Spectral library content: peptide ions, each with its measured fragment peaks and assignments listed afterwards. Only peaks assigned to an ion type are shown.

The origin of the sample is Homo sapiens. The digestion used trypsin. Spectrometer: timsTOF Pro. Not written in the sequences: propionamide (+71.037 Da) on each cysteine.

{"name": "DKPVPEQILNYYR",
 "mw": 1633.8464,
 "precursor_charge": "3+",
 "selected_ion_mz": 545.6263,
 "peakList": {"615.2892": [100, "y4"], "728.3732": [83, "y5"], "841.4620": [59, "y6"], "794.4005": [50, "b7"], "440.2507": [33, "b4"], "501.2504": [31, "y3"], "907.4889": [23, "b8"], "598.2614": [12, "y4-NH3"], "423.2264": [11, "b4-NH3"], "666.3562": [11, "b6"], "338.1889": [9, "y2"], "598.3060": [9, "y9^2+"], "638.3553": [6, "a6"]}}
Est. probability: 0.99